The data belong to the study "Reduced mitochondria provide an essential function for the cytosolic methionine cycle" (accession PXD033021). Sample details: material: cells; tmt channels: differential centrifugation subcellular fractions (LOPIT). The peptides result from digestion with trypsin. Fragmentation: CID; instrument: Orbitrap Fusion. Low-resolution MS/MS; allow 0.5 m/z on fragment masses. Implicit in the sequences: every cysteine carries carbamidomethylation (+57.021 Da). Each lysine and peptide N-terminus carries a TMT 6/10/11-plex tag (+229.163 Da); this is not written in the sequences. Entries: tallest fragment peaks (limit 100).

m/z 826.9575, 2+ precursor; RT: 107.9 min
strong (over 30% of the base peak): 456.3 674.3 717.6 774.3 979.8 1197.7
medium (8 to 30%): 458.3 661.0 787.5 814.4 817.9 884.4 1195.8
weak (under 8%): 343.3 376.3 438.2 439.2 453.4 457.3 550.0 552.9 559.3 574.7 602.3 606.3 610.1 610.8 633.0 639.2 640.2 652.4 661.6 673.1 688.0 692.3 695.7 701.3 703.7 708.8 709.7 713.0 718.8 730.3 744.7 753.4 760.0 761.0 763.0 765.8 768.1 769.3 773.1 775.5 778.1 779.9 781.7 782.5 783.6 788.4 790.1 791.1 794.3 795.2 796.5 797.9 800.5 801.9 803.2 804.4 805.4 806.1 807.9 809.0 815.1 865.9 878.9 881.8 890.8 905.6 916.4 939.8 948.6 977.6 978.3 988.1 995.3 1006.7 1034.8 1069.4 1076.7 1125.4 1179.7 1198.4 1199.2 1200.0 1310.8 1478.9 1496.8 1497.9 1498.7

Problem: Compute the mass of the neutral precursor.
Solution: Neutral mass = 2 × (m/z − 1.00728) = 1651.900 Da.

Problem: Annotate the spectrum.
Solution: 343.3 (b_1), 438.2 (y_4-H2O), 439.2 (y_4-NH3), 456.3 (y_4), 457.3 (y_4 iso1), 458.3 (b_2), 559.3 (b_3), 674.3 (b_4), 753.4 (b_5-H2O), 769.3 (y_7), 817.9 (prec-H2O²⁺), 884.4 (b_6), 979.8 (y_9), 1076.7 (y_10-H2O), 1179.7 (b_9-H2O), 1195.8 (y_11), 1197.7 (b_9), 1310.8 (y_12), 1478.9 (b_12)

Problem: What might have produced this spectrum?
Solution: LDTDPLPTDPALR
Confidence: very high, 99%

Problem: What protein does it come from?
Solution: Uncharacterized protein (PAPYR_4654, A0ABQ8UJF4), residues 335 to 347.

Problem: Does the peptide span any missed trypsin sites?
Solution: None.

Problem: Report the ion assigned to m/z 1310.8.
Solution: The ion at m/z 1310.8 is y_12, corresponding to the last 12 residues (DTDPLPTDPALR), charge 1+.

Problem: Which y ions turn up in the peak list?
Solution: y4, y7, y9, y11 and y12.